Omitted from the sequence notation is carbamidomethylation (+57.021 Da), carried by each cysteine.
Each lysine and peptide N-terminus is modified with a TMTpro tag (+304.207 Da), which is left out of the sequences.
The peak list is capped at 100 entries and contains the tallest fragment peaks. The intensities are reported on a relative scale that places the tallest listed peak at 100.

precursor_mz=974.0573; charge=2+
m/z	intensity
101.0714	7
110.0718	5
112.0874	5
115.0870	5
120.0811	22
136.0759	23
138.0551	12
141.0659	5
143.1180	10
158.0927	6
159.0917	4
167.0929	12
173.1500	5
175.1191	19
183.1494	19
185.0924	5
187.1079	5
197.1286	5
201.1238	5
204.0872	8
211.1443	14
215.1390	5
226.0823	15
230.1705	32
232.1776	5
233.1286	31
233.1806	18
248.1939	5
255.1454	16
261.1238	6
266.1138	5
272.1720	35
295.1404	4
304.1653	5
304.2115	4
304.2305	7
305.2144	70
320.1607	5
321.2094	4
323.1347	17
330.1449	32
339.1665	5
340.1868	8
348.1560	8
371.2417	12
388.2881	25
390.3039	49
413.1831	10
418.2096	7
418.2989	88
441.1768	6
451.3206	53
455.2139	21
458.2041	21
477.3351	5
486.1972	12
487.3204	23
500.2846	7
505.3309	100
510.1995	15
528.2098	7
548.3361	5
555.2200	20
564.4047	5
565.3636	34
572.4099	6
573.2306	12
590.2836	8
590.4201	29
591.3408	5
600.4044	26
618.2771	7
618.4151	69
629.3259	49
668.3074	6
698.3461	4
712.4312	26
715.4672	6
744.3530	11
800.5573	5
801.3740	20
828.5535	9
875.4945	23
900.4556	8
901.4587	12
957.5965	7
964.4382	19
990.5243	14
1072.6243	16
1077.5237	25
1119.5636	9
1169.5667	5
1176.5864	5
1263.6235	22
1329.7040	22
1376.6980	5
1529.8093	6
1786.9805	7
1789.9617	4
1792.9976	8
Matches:
1) ISLPIEDYFNK (99%)
Calculated mass: 1946.1010 Da | Precursor error: -0.5 ppm | Intensity explained: 51% | Bonds covered: 10 of 10 | Protein: Origin recognition complex subunit 3 (ORC3, Q9UBD5) | Location: 22-32 | Observed mass: 1946.100 Da
Interpreted peaks: imm. F (120.0811), imm. Y (136.0759), internal-LP-CO (183.1494), internal-SL (201.1238), internal-LP (211.1443), tag ion (305.2144), internal-PIE (340.1868), a1 (390.3039), b1 (418.2989), y1 (451.3206), internal-PIED (455.2139), a2 (477.3351), b2-H2O (487.3204), b2 (505.3309), y2-NH3 (548.3361), y2 (565.3636), a3 (590.4201), b3-H2O (600.4044), internal-PIEDY (618.2771), b3 (618.4151), y3 (712.4312), b4 (715.4672), a5 (800.5573), b5 (828.5535), y4 (875.4945), b6 (957.5965), y5 (990.5243), b7 (1072.6243), y6 (1119.5636), y8 (1329.7040), y10 (1529.8093)

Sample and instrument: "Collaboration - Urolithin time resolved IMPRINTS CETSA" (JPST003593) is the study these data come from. Sampled organism(s): Homo sapiens. Sample details: strain: HEK293; material: cells; fraction: 18. Enzyme: trypsin. MS2 spectra: HCD, acquired on Q Exactive.